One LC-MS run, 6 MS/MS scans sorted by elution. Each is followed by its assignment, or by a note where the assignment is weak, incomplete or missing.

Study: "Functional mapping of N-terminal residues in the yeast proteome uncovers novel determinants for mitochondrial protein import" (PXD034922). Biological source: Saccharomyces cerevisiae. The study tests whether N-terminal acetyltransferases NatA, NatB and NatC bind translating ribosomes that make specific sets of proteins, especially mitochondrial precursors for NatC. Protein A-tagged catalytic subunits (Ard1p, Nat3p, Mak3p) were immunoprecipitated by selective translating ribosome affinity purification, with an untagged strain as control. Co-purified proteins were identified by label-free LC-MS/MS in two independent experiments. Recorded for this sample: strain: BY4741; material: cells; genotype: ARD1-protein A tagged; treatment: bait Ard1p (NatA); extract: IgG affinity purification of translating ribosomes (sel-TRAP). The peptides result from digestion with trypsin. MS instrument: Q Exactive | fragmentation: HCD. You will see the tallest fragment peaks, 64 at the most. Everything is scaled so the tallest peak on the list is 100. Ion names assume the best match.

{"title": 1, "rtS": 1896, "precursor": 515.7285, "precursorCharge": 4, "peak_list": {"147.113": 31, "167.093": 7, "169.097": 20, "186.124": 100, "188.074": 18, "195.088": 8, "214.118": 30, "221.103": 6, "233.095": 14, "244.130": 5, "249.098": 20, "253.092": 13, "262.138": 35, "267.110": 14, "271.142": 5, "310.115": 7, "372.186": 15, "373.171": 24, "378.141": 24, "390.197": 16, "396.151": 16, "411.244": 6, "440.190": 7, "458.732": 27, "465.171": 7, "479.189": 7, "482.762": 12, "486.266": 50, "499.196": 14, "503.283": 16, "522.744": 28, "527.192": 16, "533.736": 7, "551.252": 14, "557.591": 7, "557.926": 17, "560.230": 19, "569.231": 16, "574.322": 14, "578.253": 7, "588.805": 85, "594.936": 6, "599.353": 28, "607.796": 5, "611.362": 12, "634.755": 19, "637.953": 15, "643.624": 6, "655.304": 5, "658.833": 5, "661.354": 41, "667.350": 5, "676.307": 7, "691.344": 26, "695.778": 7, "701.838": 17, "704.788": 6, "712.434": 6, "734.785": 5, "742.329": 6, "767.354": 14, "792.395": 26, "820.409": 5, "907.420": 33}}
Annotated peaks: y1 (147.113); a2 (233.095); y2-18 (244.130); y2 (262.138); internal GHD (310.115); y3-18 (372.186); y3-17 (373.171); internal EEH-18 (378.141); y3 (390.197); internal EEH (396.151); a4 (499.196); y4 (503.283); y9^2 (522.744); b4 (527.192); y10^2 (551.252); y15^3 (557.591); y5 (574.322); y11^2 (607.796); b11^2 (634.755); y17^3 (643.624); y6 (661.354); y13^2 (701.838); b13-18^2 (734.785); y14^2 (767.354); y7 (792.395); y8 (907.420)
Rank 1: MEEHMSTLGHDMSALQDK (very strong)
Bond coverage: 15 of 17
Taxon: Saccharomyces cerevisiae

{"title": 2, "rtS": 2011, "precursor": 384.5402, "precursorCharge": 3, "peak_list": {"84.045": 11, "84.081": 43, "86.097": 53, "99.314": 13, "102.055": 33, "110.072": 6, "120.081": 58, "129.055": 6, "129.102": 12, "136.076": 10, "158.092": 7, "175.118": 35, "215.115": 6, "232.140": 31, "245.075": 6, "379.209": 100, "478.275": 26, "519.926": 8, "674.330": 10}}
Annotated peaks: immonium E-18 (84.045); immonium K-17 (84.081); immonium L/I (86.097); immonium E (102.055); immonium F (120.081); y1-17 (158.092); y1 (175.118); y2-17 (215.115); y2 (232.140); internal DE (245.075); y3 (379.209); y4 (478.275); b6 (674.330)
Rank 1: KSTLDEVFGR (strong)
Bond coverage: 4 of 9
Taxon: Saccharomyces cerevisiae

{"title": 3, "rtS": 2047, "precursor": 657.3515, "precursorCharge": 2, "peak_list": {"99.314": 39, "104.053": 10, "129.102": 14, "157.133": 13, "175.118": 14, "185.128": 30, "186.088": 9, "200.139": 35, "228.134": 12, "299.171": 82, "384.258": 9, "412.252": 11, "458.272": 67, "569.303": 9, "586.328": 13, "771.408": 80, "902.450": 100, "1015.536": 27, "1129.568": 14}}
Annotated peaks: immonium M (104.053); a2 (157.133); y1 (175.118); b2 (185.128); internal AN (186.088); internal NL-28 (200.139); internal NL (228.134); b3 (299.171); a4 (384.258); b4 (412.252); y4 (458.272); y5-17 (569.303); y5 (586.328); y7 (771.408); y8 (902.450); y9 (1015.536); y10 (1129.568)
Rank 1: LANLMNAQPSVR (very strong)
Bond coverage: 7 of 11
Taxon: Saccharomyces cerevisiae

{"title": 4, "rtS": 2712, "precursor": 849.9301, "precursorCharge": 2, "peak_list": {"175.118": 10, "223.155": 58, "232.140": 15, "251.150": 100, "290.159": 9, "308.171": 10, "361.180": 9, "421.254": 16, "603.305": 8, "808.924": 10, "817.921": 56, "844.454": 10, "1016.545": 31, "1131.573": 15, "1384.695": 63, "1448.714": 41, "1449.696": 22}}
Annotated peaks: y1 (175.118); a2 (223.155); y2 (232.140); b2 (251.150); b3-18 (290.159); b3 (308.171); y3 (361.180); b4 (421.254); y5 (603.305); p-64^2 (817.921); y8 (844.454); y10 (1016.545); y11 (1131.573); y14-64 (1384.695); y14 (1448.714); b14-18 (1449.696)
Rank 1: HLGLM[+15.9949]DTAAGILEEGR (very strong)
Bond coverage: 10 of 15
Taxon: Saccharomyces cerevisiae

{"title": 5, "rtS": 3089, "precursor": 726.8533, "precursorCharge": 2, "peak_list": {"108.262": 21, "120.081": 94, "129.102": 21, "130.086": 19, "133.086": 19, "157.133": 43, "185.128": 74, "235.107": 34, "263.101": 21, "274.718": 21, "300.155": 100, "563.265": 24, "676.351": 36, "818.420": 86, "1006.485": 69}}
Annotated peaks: immonium F (120.081); y1-18 (129.102); y1-17 (130.086); a2 (157.133); b2 (185.128); internal DF-28 (235.107); internal DF (263.101); b3 (300.155); y5 (563.265); y6 (676.351); y8 (818.420); y10 (1006.485)
Rank 1: IADFGMAALETEGK (strong)
Bond coverage: 6 of 13
Taxon: Saccharomyces cerevisiae

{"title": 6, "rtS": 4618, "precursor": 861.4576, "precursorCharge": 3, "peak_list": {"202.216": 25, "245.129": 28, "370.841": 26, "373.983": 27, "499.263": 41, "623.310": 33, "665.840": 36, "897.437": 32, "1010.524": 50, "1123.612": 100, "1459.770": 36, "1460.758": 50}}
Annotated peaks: b4 (499.263); b8 (897.437); b9 (1010.524); b10 (1123.612); y13 (1459.770)
Rank 1: RINDPEATLLPTLSLLESLDDEK (weak)